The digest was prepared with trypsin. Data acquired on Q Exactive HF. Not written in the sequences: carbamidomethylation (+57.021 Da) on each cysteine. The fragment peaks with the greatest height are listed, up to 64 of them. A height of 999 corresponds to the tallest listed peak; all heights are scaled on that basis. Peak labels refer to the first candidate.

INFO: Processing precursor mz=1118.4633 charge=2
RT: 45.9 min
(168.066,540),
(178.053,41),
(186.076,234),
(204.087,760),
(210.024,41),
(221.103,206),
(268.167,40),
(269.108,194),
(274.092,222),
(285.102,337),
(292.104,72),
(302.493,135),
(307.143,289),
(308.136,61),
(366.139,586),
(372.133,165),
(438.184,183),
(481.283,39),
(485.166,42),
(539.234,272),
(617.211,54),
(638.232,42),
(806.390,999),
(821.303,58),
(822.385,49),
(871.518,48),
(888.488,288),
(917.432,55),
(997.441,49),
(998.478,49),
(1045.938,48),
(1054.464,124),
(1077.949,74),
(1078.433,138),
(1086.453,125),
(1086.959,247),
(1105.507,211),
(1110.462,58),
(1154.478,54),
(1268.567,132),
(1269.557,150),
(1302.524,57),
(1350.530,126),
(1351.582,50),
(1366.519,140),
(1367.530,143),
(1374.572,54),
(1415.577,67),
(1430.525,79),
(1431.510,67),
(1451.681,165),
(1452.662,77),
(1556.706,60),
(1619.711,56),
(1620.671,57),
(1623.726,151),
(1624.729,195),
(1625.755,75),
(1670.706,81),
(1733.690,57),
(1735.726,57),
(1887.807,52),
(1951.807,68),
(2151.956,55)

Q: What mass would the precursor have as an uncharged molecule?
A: (m/z − 1.00728) × 2 = 2234.912 Da.

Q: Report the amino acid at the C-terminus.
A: K, that is, lysine.

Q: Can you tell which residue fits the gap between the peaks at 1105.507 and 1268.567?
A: A residue mass of 163.063, that of tyrosine (Y), matches the observed gap of 163.060.

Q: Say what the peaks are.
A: y2 = 307.143 | y3 = 438.184 | y4 = 539.234 | y7 = 806.390 | y10 = 1105.507 | y11 = 1268.567 | y14 = 1619.711 | y17 = 1951.807 | b2 = 285.102 | b3 = 372.133 | b5 = 617.211 | b7 = 821.303 | b12 = 1430.525 | y8-NH3 = 917.432 | y17-CH4SO = 1887.807 | b2-CH4SO = 221.103 | b3-CH4SO = 308.136 | b4-H2O = 485.166 | b12-CH4SO = 1366.519 | precursor-CH4SO++ = 1086.453 | int(PGL) = 268.167 | precursor-CH4SO++ 13C = 1086.959 | b12-CH4SO 13C = 1367.530

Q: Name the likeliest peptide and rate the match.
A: M(+15.99)HSMNGFM(+15.99)YGNQPGLTMCK (prob. 0.99)

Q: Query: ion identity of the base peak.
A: m/z 806.390 represents y7, namely the last 7 residues (PGLTMCK), charge 1+.

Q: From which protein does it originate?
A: Ceruloplasmin (CP, P00450), residues 620 to 638.

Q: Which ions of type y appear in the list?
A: y2, y3, y4, y7, y10, y11, y14 and y17.

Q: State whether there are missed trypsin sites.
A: Zero.